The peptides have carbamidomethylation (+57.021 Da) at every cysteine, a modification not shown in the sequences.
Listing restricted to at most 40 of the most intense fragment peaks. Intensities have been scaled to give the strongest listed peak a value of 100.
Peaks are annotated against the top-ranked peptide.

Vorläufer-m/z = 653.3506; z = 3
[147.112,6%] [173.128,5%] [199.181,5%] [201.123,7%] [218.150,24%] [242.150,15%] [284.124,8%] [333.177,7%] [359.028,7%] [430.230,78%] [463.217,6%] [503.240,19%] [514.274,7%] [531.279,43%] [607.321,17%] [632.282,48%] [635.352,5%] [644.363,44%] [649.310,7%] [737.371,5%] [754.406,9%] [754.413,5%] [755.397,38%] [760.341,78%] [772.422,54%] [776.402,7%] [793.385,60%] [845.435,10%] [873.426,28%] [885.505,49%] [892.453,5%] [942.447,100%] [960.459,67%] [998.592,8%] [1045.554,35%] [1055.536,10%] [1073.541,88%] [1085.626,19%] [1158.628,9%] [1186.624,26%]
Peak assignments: 942.447 b_8-H2O+, 1073.541 b_9+, 760.341 b_6+, 430.230 y_4+, 960.459 b_8+, 772.422 y_7+, 885.505 y_8+, 632.282 b_5+, 644.363 y_6+, 531.279 y_5+, 755.397 y_7-NH3+, 1045.554 a_9+, 873.426 b_7+, 1186.624 b_10+, 218.150 y_2+, 1085.626 y_10+, 503.240 b_4+, 242.150 int QL, 1055.536 b_9-H2O+, 845.435 a_7+, 1158.628 a_10+, 754.406 y_7-H2O+, 284.124 int PDA, 998.592 y_9+, 333.177 y_3+, 201.123 y_2-NH3+, 147.112 y_1+
Likeliest peptide: RQSMEQLSLIQITPDAK
Certainty: 99%
Other possibilities: -
Formula: C83H144N24O28S
Monoisotopic mass: 1957.0303 Da
Explained intensity: 87%
Cleavages seen: 13 of 16
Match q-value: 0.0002
Precursor neutral mass: 1957.030 Da

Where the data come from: Species in the dataset: Spodoptera frugiperda and Trichoplusia ni. The sample: strain: High Five; material: cells; extract: tryptic peptides, high pH reversed-phase prefractionated; method: MaxQuant Andromeda peak list, HCD FTMS. The digest was prepared with trypsin. Multiply charged fragments may be listed at their singly charged m/z, since the data were charge-deconvoluted.